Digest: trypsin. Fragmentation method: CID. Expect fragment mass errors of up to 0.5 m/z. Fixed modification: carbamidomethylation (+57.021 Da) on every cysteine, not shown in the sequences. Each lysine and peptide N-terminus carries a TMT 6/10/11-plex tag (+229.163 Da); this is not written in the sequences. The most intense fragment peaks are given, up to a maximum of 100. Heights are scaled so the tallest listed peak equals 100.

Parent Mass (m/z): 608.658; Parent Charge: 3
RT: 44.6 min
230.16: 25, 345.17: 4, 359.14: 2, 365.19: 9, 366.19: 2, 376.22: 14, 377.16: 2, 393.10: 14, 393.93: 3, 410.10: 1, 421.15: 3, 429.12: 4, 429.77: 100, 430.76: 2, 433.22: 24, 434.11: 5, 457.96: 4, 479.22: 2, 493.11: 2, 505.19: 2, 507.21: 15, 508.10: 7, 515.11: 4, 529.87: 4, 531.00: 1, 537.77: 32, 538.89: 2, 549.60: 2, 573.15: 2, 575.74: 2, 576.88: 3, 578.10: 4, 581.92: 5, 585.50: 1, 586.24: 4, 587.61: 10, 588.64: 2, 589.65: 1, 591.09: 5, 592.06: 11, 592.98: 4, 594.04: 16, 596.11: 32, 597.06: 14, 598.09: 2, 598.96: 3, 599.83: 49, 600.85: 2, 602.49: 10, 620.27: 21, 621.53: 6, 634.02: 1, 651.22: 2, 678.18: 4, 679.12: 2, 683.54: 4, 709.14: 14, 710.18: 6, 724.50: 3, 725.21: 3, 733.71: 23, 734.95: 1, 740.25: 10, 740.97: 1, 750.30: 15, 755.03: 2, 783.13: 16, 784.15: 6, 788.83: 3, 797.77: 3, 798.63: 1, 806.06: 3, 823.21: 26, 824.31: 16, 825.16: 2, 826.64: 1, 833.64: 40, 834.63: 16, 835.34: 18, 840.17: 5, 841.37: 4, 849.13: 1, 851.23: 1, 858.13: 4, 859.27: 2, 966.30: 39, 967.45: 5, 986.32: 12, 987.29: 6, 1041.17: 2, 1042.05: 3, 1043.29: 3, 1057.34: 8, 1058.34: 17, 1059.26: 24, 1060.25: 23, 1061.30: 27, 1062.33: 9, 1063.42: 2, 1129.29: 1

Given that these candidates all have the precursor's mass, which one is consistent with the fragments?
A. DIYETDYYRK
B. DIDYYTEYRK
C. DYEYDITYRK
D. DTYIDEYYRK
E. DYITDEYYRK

Pick A, DIYETDYYRK. In terms of matched b and y ions, the counts are 15 for A, 9 for B, 7 for C, 9 for D and 12 for E.

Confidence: 0.99
Ion assignments:
345.17 → b1
376.22 → y1
377.16 → y1 isotope
429.77 → y4++
537.77 → y6++
602.49 → y7++
621.53 → b3
740.25 → y9++
750.30 → b4
966.30 → b6
967.45 → b6 isotope